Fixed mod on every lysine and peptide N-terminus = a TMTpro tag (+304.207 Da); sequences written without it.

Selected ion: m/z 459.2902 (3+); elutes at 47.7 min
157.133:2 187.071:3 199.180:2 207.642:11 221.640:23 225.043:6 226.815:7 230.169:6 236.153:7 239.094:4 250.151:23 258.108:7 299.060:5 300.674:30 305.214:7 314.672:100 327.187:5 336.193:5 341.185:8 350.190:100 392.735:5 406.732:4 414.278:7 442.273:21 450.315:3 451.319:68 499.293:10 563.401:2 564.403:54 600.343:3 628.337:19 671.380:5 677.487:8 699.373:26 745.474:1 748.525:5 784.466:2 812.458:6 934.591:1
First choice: HGEALLK - 0.99
Modifications: only the fixed ones; Error: +0.5 ppm; Bonds covered: 6 of 6; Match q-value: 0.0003; Neutral mass: 1374.849 Da; Order not fixed by the main ion series: none
Peaks accounted for: 187.07: int(GE), 221.64: b1++, 250.15: b2++, 258.11: int(GEA), 305.21: tag ion, 314.67: b3++, 341.19: b4-H2O++, 350.19: b4++, 406.73: b5++, 414.28: a1, 442.27: b1, 451.32: y1, 499.29: b2, 564.40: y2, 600.34: a3, 628.34: b3, 671.38: a4, 677.49: y3, 699.37: b4, 748.53: y4, 784.47: a5, 812.46: b5, 934.59: y6

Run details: Proteins were proteolysed with trypsin. MS instrument: Orbitrap Fusion Lumos.